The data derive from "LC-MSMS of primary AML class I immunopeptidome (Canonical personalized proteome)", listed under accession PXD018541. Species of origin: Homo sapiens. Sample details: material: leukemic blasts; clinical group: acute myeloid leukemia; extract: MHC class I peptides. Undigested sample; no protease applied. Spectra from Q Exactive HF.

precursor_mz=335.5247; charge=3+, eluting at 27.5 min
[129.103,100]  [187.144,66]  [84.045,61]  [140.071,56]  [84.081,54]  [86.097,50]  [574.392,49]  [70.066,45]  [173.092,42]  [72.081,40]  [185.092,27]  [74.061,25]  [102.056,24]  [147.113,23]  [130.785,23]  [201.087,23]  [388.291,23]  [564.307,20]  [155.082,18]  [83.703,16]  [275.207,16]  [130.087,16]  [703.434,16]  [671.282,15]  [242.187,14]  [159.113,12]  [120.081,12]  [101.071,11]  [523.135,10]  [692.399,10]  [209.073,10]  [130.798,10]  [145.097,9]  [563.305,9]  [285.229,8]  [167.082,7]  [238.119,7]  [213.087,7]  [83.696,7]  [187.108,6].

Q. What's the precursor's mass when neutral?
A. With 1.00728 as the proton mass, (m/z − 1.00728) × 3 = 1003.552 Da.

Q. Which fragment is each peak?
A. 72.081 imm V, 74.061 y1^2+, 84.045 imm E-18, 84.081 imm K-17, 86.097 imm L/I, 102.056 a1, 129.103 y1-18, 130.087 y1-17, 147.113 y1, 213.087 b2-18, 275.207 y2, 388.291 y3, 574.392 y5, 703.434 y6

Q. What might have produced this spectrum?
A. ETAESVLKK (95%)

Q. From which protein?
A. Heat shock 70 kDa protein 4 (HSPA4, P34932), residues 127 to 135.

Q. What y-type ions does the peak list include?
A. y1, y2, y3, y5 and y6.